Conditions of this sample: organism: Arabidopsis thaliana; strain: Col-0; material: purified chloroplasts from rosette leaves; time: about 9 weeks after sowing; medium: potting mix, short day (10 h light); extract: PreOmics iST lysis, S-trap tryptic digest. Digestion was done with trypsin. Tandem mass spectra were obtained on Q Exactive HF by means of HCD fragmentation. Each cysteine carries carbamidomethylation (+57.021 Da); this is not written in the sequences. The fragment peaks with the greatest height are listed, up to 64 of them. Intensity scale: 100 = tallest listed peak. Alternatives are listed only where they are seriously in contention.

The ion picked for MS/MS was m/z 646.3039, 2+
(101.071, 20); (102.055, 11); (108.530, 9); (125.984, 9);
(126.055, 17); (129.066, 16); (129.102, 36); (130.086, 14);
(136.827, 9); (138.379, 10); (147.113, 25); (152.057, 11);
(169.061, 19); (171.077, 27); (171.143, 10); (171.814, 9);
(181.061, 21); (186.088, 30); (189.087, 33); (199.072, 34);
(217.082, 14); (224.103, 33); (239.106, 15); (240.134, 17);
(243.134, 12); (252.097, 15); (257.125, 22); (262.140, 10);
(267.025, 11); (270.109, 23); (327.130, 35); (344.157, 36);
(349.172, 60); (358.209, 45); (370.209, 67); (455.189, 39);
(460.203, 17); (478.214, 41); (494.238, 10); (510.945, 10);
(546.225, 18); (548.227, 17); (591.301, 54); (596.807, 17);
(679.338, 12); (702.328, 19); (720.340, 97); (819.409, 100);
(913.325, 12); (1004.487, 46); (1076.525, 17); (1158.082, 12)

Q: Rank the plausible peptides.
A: ESAGQVELESDK
How sure: 99%

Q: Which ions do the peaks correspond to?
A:
ion	m/z
immonium Q	101.071
a1	102.055
internal AG	129.066
y1-H2O	129.102
y1-NH3	130.086
y1	147.113
internal GQ	186.088
a2	189.087
b2-H2O	199.072
b2	217.082
internal EL	243.134
internal AGQ	257.125
y2	262.140
b3-H2O	270.109
b4-H2O	327.130
internal SAGQ	344.157
y3	349.172
b5-H2O	455.189
y4-H2O	460.203
y4	478.214
y9-NH3++	494.238
y5	591.301
y6-H2O	702.328
y6	720.340
y7	819.409
y9	1004.487

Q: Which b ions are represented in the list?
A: b2.

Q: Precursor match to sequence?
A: Calc. m/z 646.3042, error -0.5 ppm.